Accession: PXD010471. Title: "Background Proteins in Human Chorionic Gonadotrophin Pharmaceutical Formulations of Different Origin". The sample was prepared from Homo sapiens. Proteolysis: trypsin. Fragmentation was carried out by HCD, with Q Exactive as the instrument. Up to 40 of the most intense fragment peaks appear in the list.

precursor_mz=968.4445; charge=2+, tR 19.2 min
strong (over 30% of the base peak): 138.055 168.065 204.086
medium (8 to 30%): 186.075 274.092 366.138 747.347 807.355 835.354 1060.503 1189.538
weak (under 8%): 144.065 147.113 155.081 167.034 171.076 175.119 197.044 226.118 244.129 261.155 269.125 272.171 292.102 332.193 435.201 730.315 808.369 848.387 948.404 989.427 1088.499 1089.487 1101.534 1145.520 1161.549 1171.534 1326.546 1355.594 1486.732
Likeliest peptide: ERQNCGFPGVTPSQCANK
Confidence in the match: fairly confident, 90%
Mods: none; Chemical formula: C79H126N26O27S2; Precursor error: +0.9 ppm; Explained intensity: 28%; Cleavages seen: 8 of 17; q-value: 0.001; Species: Homo sapiens; Stretches of unproven order: E1-F7, P8-G9, P12-Q14
Annotation:
ion	m/z
b7	835.35
y7	747.35
a10	1060.50
b11	1189.54
a7	807.36
a11	1161.55
y2	261.16
y11	1101.53
y7-NH3	730.32
b10	1088.50
y4	435.20
y8	848.39
y1	147.11
y2-NH3	244.13
b9	989.43
b2-NH3	269.13
b11-H2O	1171.53
y3	332.19